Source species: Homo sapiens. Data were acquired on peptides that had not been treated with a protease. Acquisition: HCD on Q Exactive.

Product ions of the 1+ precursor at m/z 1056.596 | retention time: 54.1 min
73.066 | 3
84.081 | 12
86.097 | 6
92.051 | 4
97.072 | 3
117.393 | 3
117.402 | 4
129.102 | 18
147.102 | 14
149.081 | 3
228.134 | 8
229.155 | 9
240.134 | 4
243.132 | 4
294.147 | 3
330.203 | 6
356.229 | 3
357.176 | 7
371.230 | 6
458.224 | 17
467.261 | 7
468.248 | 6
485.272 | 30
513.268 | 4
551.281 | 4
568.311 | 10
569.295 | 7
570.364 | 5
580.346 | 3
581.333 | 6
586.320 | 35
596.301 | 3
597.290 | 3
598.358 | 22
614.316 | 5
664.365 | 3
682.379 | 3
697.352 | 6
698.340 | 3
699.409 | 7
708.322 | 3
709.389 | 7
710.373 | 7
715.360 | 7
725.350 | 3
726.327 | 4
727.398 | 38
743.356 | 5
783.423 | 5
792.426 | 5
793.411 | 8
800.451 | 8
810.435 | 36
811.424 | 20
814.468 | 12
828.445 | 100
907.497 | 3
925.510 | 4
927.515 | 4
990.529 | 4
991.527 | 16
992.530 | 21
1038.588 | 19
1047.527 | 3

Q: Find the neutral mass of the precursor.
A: Applying (m/z − 1.00728) × 1 yields 1055.589 Da.

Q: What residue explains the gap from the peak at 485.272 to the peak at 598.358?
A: The spacing of 113.086 matches leucine or isoleucine (L/I), whose residue mass is 113.084.

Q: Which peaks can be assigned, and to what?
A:
* 229.155 = y2 +PL
* 330.203 = y3 +T
* 814.468 = y7
* 243.132 = b2 +IE
* 371.230 = b3 +K
* 485.272 = b4 +N
* 598.358 = b5 +L
* 727.398 = b6 +E
* 828.445 = b7 +T
* 467.261 = b4-H2O
* 468.248 = b4-NH3
* 580.346 = b5-H2O
* 581.333 = b5-NH3
* 709.389 = b6-H2O
* 710.373 = b6-NH3
* 810.435 = b7-H2O
* 811.424 = b7-NH3
* 907.497 = b8-H2O
* 570.364 = a5
* 699.409 = a6
* 800.451 = a7
* 1038.588 = precursor-H2O
* 228.134 = int NL
* 356.229 = int KNL
* 357.176 = int NLE
* 458.224 = int NLET
* 84.081 = Imm-K-NH3
* 86.097 = Imm-L/I

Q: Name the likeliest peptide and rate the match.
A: IEKNLETPL, almost certain, 99%